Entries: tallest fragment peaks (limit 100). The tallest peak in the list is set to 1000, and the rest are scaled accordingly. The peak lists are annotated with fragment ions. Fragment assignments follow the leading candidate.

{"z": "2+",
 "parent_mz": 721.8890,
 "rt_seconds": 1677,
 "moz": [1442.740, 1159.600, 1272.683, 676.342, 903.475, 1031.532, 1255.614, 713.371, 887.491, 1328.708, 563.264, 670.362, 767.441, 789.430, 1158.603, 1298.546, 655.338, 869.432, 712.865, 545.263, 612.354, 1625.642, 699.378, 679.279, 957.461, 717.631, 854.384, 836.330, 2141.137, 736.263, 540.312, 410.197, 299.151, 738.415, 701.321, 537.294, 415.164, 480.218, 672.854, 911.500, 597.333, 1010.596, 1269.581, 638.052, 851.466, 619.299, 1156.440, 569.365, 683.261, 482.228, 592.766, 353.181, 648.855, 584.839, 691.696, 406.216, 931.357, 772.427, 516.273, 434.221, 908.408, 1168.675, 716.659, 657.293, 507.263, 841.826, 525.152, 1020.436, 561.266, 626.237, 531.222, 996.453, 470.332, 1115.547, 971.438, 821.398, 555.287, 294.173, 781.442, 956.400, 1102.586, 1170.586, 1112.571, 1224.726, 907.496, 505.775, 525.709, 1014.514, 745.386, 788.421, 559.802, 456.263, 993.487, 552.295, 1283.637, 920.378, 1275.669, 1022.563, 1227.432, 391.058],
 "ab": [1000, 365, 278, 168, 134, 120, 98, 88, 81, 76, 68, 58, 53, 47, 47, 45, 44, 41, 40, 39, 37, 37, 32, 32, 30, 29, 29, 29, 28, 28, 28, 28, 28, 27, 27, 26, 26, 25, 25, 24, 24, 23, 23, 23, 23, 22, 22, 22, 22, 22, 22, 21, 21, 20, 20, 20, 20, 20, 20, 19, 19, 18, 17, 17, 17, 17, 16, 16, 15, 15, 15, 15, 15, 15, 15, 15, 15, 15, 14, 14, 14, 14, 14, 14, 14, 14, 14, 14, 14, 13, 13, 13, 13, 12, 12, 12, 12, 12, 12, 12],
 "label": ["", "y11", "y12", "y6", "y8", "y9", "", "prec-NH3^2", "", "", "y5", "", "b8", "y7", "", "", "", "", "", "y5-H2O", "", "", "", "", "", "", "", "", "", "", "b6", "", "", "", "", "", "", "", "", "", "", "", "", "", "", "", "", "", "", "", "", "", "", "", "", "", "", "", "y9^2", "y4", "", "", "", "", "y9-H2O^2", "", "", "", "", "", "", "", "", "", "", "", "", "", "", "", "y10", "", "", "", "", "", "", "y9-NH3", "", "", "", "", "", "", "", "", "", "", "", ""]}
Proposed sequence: VAIGAQNILEGTEK (secure, 99%)
PTMs: none
Formula: C62H107N17O22
Calculated mass: 1441.7777 Da
Error: -9.8 ppm
Intensity explained: 33%
Bonds covered: 9 of 13
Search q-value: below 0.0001
Measured neutral mass: 1441.763 Da

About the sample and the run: The sample was prepared from Periconia digitata. The sample: strain: Y3 (CNCM I-4278); material: mycelium. Proteolysis was carried out with trypsin. Mass spectrometer used: timsTOF Pro.